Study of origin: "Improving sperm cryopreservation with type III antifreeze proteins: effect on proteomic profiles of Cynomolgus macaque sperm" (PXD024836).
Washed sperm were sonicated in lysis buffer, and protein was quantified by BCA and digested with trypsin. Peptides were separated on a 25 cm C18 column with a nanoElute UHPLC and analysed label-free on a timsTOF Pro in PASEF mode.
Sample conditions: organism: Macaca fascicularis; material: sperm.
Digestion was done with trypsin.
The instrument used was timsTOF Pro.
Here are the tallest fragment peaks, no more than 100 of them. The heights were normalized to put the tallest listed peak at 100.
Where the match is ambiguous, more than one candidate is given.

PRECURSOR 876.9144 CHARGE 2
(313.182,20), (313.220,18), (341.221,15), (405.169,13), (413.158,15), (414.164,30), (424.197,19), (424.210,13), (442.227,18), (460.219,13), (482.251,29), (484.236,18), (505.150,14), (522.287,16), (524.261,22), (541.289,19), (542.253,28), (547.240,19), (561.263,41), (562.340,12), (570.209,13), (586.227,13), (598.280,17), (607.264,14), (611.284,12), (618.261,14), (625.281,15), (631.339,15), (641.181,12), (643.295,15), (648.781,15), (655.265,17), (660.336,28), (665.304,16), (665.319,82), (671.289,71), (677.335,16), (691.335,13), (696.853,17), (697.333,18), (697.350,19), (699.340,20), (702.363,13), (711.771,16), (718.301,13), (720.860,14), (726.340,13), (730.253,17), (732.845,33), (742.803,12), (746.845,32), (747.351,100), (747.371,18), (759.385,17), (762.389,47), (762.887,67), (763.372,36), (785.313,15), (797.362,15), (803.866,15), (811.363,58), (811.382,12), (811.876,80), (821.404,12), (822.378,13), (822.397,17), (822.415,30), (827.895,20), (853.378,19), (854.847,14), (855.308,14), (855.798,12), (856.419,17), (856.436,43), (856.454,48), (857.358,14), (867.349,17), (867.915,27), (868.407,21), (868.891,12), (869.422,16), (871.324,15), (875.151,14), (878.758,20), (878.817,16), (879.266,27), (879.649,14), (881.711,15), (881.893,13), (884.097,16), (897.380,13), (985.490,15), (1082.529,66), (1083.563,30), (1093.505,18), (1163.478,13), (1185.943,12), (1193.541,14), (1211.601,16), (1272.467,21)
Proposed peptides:
1. GGDPSKEPEPVVHYEI	0.99
Calculated monoisotopic mass: 1751.8366 Da
Precursor error: -12.8 ppm
Cleavages seen: 12 of 15
Measured neutral mass: 1751.814 Da
Identified fragments: 313.182 internal PSK; 414.164 b5; 424.210 y3; 442.227 internal PSKE; 484.236 y8-H2O^2; 522.287 internal PEPVV; 542.253 b6; 561.263 y4; 643.295 a7; 660.336 y5; 665.319 b13^2; 671.289 b7; 746.845 b14^2; 759.385 y6; 762.389 y13^2; 762.887 y13^2 iso1; 811.382 b15^2; 856.454 y7; 867.915 prec-H2O^2; 868.407 prec-NH3^2; 897.380 b9; 985.490 y8; 1082.529 y9; 1093.505 b11; 1211.601 y10